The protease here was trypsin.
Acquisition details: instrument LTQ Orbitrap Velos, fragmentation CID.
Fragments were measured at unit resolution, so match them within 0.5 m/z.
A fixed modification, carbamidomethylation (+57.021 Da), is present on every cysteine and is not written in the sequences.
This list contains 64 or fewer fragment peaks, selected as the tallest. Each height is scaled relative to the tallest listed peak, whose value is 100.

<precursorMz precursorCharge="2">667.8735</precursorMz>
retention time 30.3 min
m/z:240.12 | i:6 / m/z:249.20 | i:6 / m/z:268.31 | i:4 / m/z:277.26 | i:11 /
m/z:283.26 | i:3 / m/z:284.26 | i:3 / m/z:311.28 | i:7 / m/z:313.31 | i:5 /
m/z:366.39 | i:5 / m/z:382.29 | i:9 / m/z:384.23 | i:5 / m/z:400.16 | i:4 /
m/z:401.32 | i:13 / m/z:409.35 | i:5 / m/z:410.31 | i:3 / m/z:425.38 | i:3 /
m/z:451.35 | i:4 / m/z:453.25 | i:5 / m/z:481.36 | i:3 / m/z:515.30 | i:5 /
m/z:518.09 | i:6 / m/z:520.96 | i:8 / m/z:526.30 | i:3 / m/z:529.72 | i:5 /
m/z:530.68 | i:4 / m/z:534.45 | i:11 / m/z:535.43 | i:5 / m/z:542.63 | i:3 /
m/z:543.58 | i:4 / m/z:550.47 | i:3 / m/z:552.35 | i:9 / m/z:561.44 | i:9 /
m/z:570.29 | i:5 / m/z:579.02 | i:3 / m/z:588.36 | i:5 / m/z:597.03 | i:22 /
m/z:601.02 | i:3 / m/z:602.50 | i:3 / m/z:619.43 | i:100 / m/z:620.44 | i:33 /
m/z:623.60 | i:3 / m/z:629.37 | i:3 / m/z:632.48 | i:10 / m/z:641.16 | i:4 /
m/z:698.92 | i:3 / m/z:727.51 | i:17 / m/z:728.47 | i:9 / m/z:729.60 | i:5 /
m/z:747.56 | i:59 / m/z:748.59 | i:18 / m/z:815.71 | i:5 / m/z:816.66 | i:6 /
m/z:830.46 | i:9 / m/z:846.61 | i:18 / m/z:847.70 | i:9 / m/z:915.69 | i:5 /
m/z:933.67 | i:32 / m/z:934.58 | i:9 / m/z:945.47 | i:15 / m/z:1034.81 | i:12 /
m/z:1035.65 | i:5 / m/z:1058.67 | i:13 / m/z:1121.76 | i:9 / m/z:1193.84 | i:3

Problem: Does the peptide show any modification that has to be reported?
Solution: Modifications to report: none.

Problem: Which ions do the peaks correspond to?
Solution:
409.35: y3
619.43: y5
747.56: y6
846.61: y7
933.67: y8
1034.81: y9
518.09: y9(2+)
1121.76: y10
561.44: y10(2+)
597.03: y11(2+)
632.48: y12(2+)
588.36: b7
602.50: y5-17
915.69: y8-18
283.26: b4-18
284.26: b4-17
384.23: b5-18
570.29: b7-18
620.44: y5 iso1
748.59: y6 iso1
847.70: y7 iso1
934.58: y8 iso1
1035.65: y9 iso1

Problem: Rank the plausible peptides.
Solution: AAASTSVKPIFSR
Certainty: secure, 99%

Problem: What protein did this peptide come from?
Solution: NADH dehydrogenase [ubiquinone] 1 alpha subcomplex subunit 6 (A0A8D1W6V0), residues 37 to 49 (other genes whose proteins hold it: 5).

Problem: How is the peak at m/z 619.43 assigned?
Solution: The peak at m/z 619.43 is assigned to y5, which represents the last 5 residues (PIFSR), charge 1+.

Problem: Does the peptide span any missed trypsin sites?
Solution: Missed sites: 0.

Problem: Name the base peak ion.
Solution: The peak at m/z 619.43 is the ion y5, which here means the last 5 residues (PIFSR), charge 1+.